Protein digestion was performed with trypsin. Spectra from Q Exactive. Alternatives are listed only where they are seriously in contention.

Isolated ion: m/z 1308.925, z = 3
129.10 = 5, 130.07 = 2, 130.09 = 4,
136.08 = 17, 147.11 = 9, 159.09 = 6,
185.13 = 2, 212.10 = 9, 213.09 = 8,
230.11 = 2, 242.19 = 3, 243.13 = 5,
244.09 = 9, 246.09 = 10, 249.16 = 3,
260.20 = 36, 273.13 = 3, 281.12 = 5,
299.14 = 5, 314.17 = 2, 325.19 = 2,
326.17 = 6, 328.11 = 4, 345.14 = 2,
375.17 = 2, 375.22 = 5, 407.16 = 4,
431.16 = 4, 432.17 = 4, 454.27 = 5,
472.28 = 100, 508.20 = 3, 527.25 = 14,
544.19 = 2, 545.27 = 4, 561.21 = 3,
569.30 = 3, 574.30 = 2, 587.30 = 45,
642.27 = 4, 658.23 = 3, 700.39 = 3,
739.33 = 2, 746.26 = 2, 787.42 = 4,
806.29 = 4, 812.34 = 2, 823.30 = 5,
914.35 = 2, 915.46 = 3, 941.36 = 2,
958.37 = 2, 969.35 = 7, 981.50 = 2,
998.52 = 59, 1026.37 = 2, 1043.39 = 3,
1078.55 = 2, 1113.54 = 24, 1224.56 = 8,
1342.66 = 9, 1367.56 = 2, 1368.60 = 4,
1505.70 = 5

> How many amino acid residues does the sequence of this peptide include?
33 residues in total.

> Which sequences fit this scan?
- MNWEDFYGPNLGYALELYDQYTQDPNSIDPDLK | 99%

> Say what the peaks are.
129.10 → y1-H2O
130.09 → y1-NH3
136.08 → Imm-Y
147.11 → y1
159.09 → Imm-W
185.13 → int. AL
212.10 → int. PN
213.09 → int. DP
230.11 → int. TQ
242.19 → y2-H2O
243.13 → int. LE
244.09 → int. DQ
246.09 → b2
260.20 → y2
281.12 → int. PNS-H2O
299.14 → int. PNS
314.17 → int. ALE
325.19 → int. PNL
326.17 → int. IDP
328.11 → int. DPD
345.14 → int. TQD
375.22 → y3
407.16 → int. YDQ
431.16 → int. WED
432.17 → b3
454.27 → y4-H2O
472.28 → y4
508.20 → int. DQYT
527.25 → int. PNSID
544.19 → b4-NH3
545.27 → int. PNLGY
561.21 → b4
569.30 → y5-H2O
587.30 → y5
658.23 → b5-H2O
700.39 → y6
787.42 → y7
806.29 → b6-NH3
823.30 → b6
969.35 → b7-NH3
981.50 → y9-NH3
998.52 → y9
1026.37 → b8-NH3
1043.39 → b8
1113.54 → y10
1224.56 → y11-NH3
1342.66 → y12
1367.56 → b11
1505.70 → y13

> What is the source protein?
2-oxoglutarate dehydrogenase E1 component (odhA, P23129), residues 10 to 42.